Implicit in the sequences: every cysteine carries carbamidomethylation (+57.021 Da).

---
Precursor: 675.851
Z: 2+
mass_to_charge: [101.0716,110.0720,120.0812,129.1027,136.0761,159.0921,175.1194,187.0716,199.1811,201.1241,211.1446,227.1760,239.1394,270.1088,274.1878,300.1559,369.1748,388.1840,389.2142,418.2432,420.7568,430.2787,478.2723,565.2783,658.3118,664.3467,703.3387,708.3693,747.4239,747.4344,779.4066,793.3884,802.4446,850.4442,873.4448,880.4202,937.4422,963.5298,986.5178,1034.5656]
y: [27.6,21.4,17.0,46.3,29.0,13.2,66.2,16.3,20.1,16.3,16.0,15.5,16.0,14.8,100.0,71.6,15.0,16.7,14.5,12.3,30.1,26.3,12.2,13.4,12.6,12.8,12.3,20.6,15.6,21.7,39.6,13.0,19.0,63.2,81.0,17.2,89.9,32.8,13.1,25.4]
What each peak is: 175.1194: y1; 430.2787: y4; 708.3693: y6; 779.4066: y7; 850.4442: y8; 963.5298: y9; 1034.5656: y10; 388.1840: b4; 101.0716: imm Q; 136.0761: imm Y
Proposed sequence: TSQALAAYDAAIR
Assignment confidence: 0.99
Other possibilities: n/a
Modifications: none | Molecular formula: C58H95N17O20 | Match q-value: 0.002 | From protein: PH domain-containing protein (SMACR_01261, A0A8S8ZXG5) | Location: 631-643 | Order not shown by the fragments: T1-Q3, Y8-D9, A10-I12

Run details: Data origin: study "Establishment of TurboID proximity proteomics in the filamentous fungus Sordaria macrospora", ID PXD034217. Sample organism: Sordaria macrospora. Experimental condition: material: mycelium; medium: Sordaria Westergaard's medium with 50 nM biotin and 40 mg/L arginine; time: 4 days growth; treatment: biotin boost 10 µM, 30 min; extract: biotin affinity purification (Strep-Tactin). Enzyme used for proteolysis: trypsin. Source instrument: Q Exactive HF. The peak lists were processed by MaxQuant, which moves fragments of known charge to their 1+ m/z.